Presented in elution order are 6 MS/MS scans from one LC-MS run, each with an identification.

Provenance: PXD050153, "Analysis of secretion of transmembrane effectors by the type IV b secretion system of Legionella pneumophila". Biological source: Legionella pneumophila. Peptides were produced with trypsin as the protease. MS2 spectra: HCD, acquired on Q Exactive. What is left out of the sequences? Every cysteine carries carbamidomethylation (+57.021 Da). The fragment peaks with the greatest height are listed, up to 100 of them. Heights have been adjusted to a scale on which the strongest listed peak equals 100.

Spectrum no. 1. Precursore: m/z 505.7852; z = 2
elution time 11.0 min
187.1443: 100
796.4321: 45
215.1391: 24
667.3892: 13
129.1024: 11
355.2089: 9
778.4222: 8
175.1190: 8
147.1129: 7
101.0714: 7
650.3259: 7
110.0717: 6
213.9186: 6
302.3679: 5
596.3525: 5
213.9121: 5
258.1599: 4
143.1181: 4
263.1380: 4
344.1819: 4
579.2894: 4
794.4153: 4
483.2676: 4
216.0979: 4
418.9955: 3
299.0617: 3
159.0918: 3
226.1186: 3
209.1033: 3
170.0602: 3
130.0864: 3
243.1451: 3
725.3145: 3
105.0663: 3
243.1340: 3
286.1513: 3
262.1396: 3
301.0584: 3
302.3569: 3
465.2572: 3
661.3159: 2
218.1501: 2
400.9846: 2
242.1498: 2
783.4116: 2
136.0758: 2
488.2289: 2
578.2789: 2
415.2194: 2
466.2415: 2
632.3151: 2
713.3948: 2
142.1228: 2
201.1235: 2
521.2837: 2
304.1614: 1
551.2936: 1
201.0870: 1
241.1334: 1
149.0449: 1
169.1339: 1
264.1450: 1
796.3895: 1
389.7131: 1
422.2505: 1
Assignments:
y1 147.1129
y2 218.1501
y3 355.2089
y4 483.2676
y5 596.3525
y6 667.3892
y7 796.4321
b2 215.1391
b3 344.1819
b4 415.2194
y1-H2O 129.1024
y1-NH3 130.0864
y2-NH3 201.1235
y4-H2O 465.2572
y4-NH3 466.2415
y7-H2O 778.4222
y7-H2O++ 389.7131
a2 187.1443
EA internal 201.0870
HA internal 209.1033
IQ internal 242.1498
IE internal 243.1340
Q immonium 101.0714
H immonium 110.0717
Interpretation: TIEAIQHAK
P(correct): 99%
Monoisotopic mass: 1009.5556 Da | Bonds covered: 7 of 8 | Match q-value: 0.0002 | Source protein: Translation initiation factor IF-2 (infB, Q5ZRV4)

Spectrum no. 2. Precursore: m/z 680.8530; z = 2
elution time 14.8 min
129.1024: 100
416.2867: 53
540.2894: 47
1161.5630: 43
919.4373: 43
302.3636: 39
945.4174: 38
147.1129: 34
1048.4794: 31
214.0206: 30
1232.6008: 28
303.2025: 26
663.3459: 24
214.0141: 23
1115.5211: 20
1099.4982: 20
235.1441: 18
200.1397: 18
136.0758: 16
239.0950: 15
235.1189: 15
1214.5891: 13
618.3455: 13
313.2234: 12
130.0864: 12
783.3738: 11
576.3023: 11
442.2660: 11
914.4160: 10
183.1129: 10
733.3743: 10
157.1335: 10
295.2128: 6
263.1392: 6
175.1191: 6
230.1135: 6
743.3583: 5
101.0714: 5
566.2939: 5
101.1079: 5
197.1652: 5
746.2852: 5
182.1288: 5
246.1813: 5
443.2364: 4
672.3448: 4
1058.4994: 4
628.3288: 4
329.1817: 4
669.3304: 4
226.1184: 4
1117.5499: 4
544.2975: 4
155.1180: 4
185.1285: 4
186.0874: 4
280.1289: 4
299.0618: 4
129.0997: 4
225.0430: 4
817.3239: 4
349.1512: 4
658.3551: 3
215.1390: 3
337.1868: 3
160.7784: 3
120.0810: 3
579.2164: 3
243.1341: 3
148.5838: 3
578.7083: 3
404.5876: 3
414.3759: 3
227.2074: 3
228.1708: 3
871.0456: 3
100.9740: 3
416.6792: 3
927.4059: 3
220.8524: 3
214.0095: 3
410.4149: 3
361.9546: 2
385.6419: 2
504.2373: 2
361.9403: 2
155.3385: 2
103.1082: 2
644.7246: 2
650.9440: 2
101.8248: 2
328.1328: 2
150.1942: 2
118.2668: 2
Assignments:
y1 147.1129
y2 246.1813
y3 303.2025
y4 416.2867
y6 618.3455
y7 733.3743
y9 919.4373
y10 1048.4794
y11 1161.5630
y12 1232.6008
b2 200.1397
b3 313.2234
b4 442.2660
b6 628.3288
b7 743.3583
b9 945.4174
b10 1058.4994
b11 1115.5211
b12 1214.5891
y1-H2O 129.1024
y1-NH3 130.0864
y2-H2O 228.1708
b2-H2O 182.1288
b2-NH3 183.1129
b3-H2O 295.2128
b9-H2O 927.4059
a1 101.1079
parent-NH3++ 672.3448
AL-CO internal 157.1335
AL internal 185.1285
LE-CO internal 215.1390
LE internal 243.1341
Interpretation: KALEGEDSDIGVK
P(correct): 99%
Monoisotopic mass: 1359.6882 Da | Bonds covered: 10 of 12 | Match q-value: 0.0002 | Source protein: Elongation factor Tu (tuf1, Q5ZYP5)

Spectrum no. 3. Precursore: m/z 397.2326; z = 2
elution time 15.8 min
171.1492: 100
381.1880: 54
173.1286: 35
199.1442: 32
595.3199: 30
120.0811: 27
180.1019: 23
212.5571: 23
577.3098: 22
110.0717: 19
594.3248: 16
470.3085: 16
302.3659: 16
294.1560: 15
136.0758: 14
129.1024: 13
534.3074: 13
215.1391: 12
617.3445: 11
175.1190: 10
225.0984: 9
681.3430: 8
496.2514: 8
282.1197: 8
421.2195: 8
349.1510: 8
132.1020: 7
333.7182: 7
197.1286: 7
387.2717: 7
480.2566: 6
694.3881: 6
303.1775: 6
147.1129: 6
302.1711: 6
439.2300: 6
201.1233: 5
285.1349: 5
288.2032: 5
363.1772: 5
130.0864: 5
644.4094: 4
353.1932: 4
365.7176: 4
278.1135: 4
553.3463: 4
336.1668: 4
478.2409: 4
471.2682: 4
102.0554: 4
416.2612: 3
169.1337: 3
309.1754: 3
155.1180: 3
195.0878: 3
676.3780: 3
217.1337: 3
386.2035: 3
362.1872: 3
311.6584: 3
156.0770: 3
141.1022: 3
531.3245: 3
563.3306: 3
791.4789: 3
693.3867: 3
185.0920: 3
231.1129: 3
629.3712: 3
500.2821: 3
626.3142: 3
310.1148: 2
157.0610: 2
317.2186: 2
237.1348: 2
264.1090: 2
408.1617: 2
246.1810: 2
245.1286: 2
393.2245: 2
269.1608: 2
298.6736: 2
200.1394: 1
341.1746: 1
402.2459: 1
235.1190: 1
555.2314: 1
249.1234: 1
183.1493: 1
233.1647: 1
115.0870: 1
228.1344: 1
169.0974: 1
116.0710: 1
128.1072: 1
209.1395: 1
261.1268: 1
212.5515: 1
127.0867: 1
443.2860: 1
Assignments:
y2 215.1391
y3 302.1711
y4 439.2300
y5 496.2514
y6 595.3199
y7 694.3881
b2 199.1442
b7 676.3780
y2-H2O 197.1286
y4-H2O 421.2195
y5-H2O 478.2409
y6-H2O 577.3098
a2 171.1492
GHS-H2O internal 264.1090
GHS internal 282.1197
VGH internal 294.1560
VGHS internal 381.1880
VVGH internal 393.2245
H immonium 110.0717
Interpretation: VVVGHSPV
P(correct): 99%
Monoisotopic mass: 792.4494 Da | Bonds covered: 7 of 7 | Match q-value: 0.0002

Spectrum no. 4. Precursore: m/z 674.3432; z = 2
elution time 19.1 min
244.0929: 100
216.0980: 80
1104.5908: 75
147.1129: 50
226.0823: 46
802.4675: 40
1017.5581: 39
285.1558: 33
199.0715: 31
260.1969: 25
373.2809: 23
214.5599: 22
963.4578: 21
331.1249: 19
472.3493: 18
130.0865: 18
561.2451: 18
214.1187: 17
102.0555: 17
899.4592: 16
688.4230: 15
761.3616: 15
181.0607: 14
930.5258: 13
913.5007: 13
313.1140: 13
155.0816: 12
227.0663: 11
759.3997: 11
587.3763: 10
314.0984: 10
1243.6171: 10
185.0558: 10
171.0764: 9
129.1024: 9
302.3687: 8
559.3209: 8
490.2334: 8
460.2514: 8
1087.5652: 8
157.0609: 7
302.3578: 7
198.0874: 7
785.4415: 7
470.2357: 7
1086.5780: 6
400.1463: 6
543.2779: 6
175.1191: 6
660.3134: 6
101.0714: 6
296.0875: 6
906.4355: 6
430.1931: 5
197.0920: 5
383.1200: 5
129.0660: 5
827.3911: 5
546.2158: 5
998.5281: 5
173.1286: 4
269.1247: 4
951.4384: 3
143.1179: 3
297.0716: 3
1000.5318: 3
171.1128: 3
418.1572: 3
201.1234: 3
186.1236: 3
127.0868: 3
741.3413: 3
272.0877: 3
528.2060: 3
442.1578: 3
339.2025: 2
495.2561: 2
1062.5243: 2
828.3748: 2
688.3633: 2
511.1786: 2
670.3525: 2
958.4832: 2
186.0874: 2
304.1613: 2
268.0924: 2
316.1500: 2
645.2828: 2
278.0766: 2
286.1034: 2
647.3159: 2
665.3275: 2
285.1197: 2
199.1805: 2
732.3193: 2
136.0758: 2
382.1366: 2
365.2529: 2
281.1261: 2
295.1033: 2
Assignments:
y1 147.1129
y2 260.1969
y3 373.2809
y4 472.3493
y5 587.3763
y6 688.4230
y7 802.4675
y8 930.5258
y9 1017.5581
y10 1104.5908
b2 244.0929
b3 331.1249
b4 418.1572
b5 546.2158
y1-H2O 129.1024
y1-NH3 130.0865
y7-NH3 785.4415
y8-NH3 913.5007
y9-NH3 1000.5318
y10-H2O 1086.5780
y10-NH3 1087.5652
b2-H2O 226.0823
b2-NH3 227.0663
b3-H2O 313.1140
b3-NH3 314.0984
b4-H2O 400.1463
b5-H2O 528.2060
a2 216.0980
TDV internal 316.1500
NTDV internal 430.1931
Q immonium 101.0714
E immonium 102.0555
Interpretation: NESSQNTDVLIK
P(correct): 99%
Monoisotopic mass: 1346.6678 Da | Bonds covered: 10 of 11 | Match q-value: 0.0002 | Source protein: Uroporphyrinogen-III C-methyltransferase (JBJ86_01185, A0AAN5PH27)

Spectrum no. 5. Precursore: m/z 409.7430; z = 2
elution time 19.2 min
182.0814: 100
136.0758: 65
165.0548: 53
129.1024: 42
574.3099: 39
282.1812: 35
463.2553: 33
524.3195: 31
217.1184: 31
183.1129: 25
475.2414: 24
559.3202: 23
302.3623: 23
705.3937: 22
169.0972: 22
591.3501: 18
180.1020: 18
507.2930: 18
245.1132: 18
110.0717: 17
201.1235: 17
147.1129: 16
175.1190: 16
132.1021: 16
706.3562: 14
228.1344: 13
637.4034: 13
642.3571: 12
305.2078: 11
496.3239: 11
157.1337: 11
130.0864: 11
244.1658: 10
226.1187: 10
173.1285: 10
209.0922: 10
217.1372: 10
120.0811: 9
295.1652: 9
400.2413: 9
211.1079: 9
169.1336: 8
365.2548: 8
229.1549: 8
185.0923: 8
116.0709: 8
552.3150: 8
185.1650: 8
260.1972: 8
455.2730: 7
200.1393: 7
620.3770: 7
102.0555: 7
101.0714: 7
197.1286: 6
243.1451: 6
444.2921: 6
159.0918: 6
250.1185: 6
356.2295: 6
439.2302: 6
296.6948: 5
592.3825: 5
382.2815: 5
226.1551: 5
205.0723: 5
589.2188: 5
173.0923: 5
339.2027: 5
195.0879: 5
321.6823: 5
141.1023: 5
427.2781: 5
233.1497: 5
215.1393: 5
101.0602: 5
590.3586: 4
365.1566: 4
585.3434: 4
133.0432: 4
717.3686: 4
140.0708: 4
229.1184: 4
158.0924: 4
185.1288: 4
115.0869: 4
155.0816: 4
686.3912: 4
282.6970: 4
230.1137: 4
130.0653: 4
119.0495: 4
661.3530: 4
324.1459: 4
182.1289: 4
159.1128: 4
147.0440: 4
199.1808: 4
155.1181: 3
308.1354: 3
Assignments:
y1 182.0814
y2 295.1652
y4 463.2553
y5 591.3501
y6 705.3937
b2 228.1344
b3 356.2295
b5 524.3195
b6 637.4034
b2-NH3 211.1079
b3-NH3 339.2027
b5-NH3 507.2930
b6-NH3 620.3770
a2 200.1393
a5 496.3239
PAI internal 282.1812
Y immonium 136.0758
Interpretation: LNKPAIY
P(correct): 95%
Monoisotopic mass: 817.4698 Da | Bonds covered: 5 of 6 | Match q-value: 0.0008

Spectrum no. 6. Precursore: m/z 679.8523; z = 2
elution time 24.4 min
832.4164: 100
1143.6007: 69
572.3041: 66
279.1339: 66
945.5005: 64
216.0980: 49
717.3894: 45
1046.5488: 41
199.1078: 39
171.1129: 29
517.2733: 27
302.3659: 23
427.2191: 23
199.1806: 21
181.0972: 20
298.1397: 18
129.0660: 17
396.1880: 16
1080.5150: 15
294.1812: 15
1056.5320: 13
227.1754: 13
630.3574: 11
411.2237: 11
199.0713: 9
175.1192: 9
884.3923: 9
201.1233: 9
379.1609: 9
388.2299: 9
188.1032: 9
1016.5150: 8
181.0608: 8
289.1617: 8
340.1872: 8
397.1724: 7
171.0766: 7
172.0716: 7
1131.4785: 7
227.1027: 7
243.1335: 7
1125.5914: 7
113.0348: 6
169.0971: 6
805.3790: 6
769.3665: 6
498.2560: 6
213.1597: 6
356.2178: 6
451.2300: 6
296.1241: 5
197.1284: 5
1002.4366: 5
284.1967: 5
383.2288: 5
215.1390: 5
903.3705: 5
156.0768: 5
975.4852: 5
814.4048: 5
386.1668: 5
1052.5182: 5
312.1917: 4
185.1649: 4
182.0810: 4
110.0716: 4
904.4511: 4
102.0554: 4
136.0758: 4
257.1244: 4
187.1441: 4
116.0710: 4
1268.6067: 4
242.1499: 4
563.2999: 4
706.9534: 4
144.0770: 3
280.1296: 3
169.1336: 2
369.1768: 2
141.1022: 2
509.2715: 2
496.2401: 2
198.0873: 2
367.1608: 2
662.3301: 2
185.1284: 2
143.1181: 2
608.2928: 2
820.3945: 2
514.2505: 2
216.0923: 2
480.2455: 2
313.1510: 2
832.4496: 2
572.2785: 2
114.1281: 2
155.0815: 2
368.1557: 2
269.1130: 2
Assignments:
y1 175.1192
y2 289.1617
y3 388.2299
y4 517.2733
y5 630.3574
y6 717.3894
y7 832.4164
y8 945.5005
y9 1046.5488
y10 1143.6007
y10++ 572.3041
b2 216.0980
b3 313.1510
y7-H2O 814.4048
y10-H2O 1125.5914
y10-H2O++ 563.2999
b2-H2O 198.0873
b2-NH3 199.0713
b3-NH3 296.1241
b4-H2O 396.1880
b4-NH3 397.1724
b5-H2O 509.2715
b10-H2O 1052.5182
a2 188.1032
PT-CO internal 171.1129
PT-H2O internal 181.0972
TI-CO internal 187.1441
TI-H2O internal 197.1284
PT internal 199.1078
SI internal 201.1233
TI internal 215.1390
IE internal 243.1335
PTI-H2O internal 294.1812
PTI internal 312.1917
PTID internal 427.2191
PTIDS internal 514.2505
E immonium 102.0554
Interpretation: TNPTIDSIEVNR
P(correct): 99%
Monoisotopic mass: 1357.6838 Da | Bonds covered: 10 of 11 | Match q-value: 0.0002